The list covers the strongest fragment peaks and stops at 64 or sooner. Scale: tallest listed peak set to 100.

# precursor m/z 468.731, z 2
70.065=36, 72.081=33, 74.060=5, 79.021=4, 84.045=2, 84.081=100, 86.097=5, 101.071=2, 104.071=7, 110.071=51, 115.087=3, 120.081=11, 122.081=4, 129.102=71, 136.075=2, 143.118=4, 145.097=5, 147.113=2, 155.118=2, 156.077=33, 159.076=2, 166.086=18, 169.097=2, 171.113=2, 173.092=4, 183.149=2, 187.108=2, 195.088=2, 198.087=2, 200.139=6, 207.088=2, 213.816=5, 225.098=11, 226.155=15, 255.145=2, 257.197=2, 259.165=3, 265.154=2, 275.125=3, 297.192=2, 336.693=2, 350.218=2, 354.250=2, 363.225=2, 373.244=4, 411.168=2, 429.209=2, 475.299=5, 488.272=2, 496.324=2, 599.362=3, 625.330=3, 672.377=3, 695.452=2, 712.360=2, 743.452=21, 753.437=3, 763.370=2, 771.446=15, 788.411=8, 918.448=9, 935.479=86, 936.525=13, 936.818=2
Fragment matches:
156.077: y1+
255.145: y2+
429.209: y4+
625.330: y6+
712.360: y7+
225.098: b2+
207.088: b2-H2O+
763.370: b8-H2O+
70.065: imm P
72.081: imm V
110.071: imm H
Interpretation: HSSPVSSVH [confident, 99%]
PTMs: none
Monoisotopic mass: 935.4461 Da
Protein's organism: Homo sapiens
Measured neutral mass: 935.447 Da

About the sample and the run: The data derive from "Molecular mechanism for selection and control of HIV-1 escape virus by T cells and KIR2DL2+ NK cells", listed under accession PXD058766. Species in the dataset: Homo sapiens and Human immunodeficiency virus 1. The study examines how HLA-C*12:02-restricted CD8+ T cells select an HIV-1 Pol escape mutant (PolV472A) and how KIR2DL2+ NK cells recognise cells infected with it. HLA class I immunopeptidomes were profiled from CD4.221-C*12:02 cells infected with wild-type NL4-3 or the PolV472A mutant virus, each sample split into odd and even HPLC fraction pools. Experimental condition: strain: CD4.221-C*12:02; material: B lymphoblastoid cells; treatment: HIV-1 NL4-3 PolV472A infection; genotype: virus Pol V472A mutant; time: 3 days post infection; extract: HLA class I peptides (W6/32 immunoprecipitation); fraction: even fraction pool. Protease treatment was omitted before the peptides were measured. Instrument = Q Exactive HF.